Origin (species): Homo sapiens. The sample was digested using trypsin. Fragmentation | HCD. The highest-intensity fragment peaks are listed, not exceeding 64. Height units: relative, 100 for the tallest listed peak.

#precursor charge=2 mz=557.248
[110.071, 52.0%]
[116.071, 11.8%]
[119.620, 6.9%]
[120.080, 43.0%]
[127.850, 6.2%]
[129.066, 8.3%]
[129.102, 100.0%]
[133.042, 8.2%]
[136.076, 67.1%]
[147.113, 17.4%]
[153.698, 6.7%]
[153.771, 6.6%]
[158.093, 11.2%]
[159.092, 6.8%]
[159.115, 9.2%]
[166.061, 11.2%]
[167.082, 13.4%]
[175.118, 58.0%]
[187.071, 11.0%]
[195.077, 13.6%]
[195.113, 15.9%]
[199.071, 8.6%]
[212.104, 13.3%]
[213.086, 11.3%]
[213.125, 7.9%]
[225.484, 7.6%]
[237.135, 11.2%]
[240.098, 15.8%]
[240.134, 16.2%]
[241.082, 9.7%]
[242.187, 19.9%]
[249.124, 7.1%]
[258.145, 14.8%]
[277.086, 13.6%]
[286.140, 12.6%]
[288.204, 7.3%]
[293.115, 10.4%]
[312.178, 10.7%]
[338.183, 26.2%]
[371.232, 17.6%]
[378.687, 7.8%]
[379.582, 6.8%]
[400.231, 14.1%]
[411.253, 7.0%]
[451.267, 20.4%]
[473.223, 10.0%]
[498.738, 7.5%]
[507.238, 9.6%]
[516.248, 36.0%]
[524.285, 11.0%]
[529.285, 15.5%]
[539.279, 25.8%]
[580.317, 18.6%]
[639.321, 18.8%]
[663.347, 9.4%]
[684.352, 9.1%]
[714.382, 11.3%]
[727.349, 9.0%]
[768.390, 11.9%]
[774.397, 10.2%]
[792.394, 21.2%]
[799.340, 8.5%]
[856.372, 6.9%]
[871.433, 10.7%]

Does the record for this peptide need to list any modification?
Reportable modification: yes; oxidation on M4.

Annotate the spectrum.
y(1) 175.118 | y(2) 338.183 | y(3) 451.267 | y(4) 580.317 | y(5) 727.349 | y(6) 856.372 | y(1)-NH3 158.093 | y(5)-CH4SO 663.347 | y(6)-CH4SO 792.394 | b(2)-H2O 240.098 | b(2)-NH3 241.082 | Y immonium 136.076

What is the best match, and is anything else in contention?
QEEM[Oxidation]ELYR (0.99)

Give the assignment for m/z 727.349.
The peak at m/z 727.349 is y(5): the last 5 residues (MELYR), charge 1+.

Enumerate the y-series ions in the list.
y1, y2, y3, y4, y5 and y6.

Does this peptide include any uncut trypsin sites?
None present.